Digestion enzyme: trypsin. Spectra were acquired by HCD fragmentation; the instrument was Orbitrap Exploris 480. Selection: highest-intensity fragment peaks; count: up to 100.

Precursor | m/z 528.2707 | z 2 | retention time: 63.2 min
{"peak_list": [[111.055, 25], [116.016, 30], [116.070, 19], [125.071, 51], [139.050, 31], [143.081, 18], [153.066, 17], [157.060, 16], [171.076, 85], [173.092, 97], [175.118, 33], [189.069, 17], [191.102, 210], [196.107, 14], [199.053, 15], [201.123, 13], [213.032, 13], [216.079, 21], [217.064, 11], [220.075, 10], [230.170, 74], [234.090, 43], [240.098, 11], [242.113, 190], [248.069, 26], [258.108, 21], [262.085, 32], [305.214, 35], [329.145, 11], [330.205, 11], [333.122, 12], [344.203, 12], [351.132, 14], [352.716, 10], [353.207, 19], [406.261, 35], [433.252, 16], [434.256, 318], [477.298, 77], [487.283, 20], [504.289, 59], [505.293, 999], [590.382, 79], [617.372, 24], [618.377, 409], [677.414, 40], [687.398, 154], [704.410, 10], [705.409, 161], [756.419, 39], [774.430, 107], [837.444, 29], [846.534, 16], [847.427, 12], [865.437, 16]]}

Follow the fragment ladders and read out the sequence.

The neutral mass calculated from the precursor m/z 528.2707 and charge 2+ is 1054.527 Da.

The b series is read from the N-terminus and starts from a proton (1.007):
b1 434.256: +433.249 = E with the terminal +304.21
b2 505.293: +71.037 = A
b3 618.377: +113.084 = L/I
b4 705.409: +87.032 = S
b5 865.437: +160.028 = C(+57.02)
From the end of the b ladder to the whole peptide (MH+, less water): 172.09 = a gap that fits A + T (order open)

These singly charged ions give only part of the sequence: [TMTpro]-EALSC[Carbamidomethyl][gap 172.09]. Any L could be I.

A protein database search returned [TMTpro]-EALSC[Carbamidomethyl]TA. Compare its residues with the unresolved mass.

172.09 Da is TA, whose residues add up to 172.085.
Calculated mass 1054.529 Da; observed 1054.527 Da.

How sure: 0.95
Marked peaks: y2+ 191.102, y3+ 351.132, b1+ 434.256, b2+ 505.293, b3+ 618.377, b4+ 705.409, b5+ 865.437, y2-H2O+ 173.092, y3-H2O+ 333.122, b2-H2O+ 487.283, b4-H2O+ 687.398, b5-H2O+ 847.427, a1+ 406.261, a2+ 477.298, a3+ 590.382, a4+ 677.414, a5+ 837.444, LS internal 201.123, SC[Carbamidomethyl]-CO internal 220.075, C[Carbamidomethyl]T-CO internal 234.090, SC[Carbamidomethyl] internal 248.069, C[Carbamidomethyl]T internal 262.085, cleaved tag 305.214